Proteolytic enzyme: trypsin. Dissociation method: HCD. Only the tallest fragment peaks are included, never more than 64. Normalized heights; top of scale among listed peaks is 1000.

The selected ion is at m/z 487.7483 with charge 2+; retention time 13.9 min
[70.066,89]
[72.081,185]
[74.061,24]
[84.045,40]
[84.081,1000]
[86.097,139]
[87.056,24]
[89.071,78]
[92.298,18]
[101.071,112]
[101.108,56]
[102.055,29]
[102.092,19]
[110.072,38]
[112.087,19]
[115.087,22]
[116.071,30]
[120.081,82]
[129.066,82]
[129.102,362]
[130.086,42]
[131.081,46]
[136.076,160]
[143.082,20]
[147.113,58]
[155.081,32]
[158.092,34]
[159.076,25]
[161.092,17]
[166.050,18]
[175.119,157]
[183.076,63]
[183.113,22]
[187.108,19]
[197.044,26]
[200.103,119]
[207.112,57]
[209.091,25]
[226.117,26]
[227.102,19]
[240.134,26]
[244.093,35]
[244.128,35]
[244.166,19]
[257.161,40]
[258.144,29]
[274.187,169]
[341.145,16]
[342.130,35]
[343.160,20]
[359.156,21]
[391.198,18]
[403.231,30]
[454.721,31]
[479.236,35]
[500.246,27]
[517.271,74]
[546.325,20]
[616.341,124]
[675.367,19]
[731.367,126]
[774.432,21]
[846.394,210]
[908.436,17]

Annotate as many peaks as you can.
72.081: imm(V), 84.045: imm(E-18), 84.081: imm(K-17), 87.056: imm(N), 101.108: a1, 102.055: imm(E), 112.087: imm(R-17), 158.092: y1-17, 175.119: y1, 226.117: b2-18, 227.102: b2-17, 244.128: b2, 257.161: y2-17, 274.187: y2, 341.145: b3-18, 342.130: b3-17, 343.160: int. VNE, 359.156: b3, 403.231: y3, 479.236: p-17(2+), 500.246: y4-17, 517.271: y4, 616.341: y5, 731.367: y6, 846.394: y7

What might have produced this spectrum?
KDDVNEVR
Est. probability: 0.99

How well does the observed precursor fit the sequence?
Calculated m/z 487.7487 implies an error of -0.8 ppm.